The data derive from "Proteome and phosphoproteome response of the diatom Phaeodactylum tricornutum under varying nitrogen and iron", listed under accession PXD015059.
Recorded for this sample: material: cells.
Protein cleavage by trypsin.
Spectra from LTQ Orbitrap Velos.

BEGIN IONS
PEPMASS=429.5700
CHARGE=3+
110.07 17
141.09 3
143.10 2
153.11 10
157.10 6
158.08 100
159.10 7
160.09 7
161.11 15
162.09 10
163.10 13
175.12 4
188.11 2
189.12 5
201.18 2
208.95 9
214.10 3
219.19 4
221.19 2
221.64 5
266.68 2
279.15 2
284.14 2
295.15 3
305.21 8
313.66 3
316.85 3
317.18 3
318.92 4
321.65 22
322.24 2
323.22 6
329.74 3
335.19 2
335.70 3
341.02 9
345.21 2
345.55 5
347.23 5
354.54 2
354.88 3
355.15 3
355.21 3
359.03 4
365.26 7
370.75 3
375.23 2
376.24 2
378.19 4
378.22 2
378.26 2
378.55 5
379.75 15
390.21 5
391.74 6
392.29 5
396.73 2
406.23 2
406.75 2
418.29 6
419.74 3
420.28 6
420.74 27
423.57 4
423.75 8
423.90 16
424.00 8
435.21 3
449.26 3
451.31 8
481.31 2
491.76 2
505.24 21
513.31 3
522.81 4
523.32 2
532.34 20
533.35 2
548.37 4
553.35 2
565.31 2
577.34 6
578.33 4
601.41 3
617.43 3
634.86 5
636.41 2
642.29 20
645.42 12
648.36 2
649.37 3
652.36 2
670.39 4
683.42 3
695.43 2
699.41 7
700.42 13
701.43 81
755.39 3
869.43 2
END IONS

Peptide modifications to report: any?
Yes, list an iTRAQ 8-plex tag on the N-terminus.

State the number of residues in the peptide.
A total of 8 residues.

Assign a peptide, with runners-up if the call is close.
[iTRAQ8plex]-LNIHDTNR
Reliability: very likely

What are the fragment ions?
y_5 2+ = 321.65; y_4 = 505.24; b_2 = 532.34; y_5 = 642.29; Imm-H = 110.07; precursor-NH3 3+ = 423.90; b_3 = 645.42; b_1 = 418.29; b_4 2+ = 391.74; y_3 = 390.21; precursor-H2O 3+ = 423.57; y_1 = 175.12; y_6 2+ = 378.19; y_7 2+ = 435.21; b_5 2+ = 449.26; a_3 = 617.43; y_6 = 755.39; y_7 = 869.43